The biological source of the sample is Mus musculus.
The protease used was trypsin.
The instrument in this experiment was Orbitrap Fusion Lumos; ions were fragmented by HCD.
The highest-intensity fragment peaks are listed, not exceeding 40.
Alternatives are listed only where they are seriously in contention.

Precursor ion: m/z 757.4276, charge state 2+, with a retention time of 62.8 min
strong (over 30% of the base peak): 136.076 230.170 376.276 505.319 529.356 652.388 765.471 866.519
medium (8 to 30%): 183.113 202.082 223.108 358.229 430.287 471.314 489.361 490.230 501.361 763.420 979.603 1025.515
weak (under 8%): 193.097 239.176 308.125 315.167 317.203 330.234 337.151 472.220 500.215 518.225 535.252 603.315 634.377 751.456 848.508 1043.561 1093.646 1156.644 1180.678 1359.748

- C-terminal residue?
  The residue is lysine (K).

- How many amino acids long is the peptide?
  11 residues.

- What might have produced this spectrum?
  LGYSNITIFEK[TMT6plex]
How sure: high

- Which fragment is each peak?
  - 652.388: y3+
- 866.519: y5+
- 376.276: y1+
- 765.471: y4+
- 136.076: immonium Y
- 230.170: whole tag
- 505.319: y2+
- 979.603: y6+
- 202.082: int(SN)
- 1093.646: y7+
- 634.377: y3-H2O+
- 518.225: b5-NH3+
- 1180.678: y8+
- 535.252: b5+
- 848.508: y5-H2O+
- 315.167: int(SNI)
- 308.125: int(GYS)

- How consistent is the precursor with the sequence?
  A theoretical m/z of 757.4268 puts the error at +1.0 ppm.

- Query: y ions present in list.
  y1, y2, y3, y4, y5, y6, y7 and y8.

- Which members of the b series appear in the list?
  b5.

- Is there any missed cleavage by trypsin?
  No.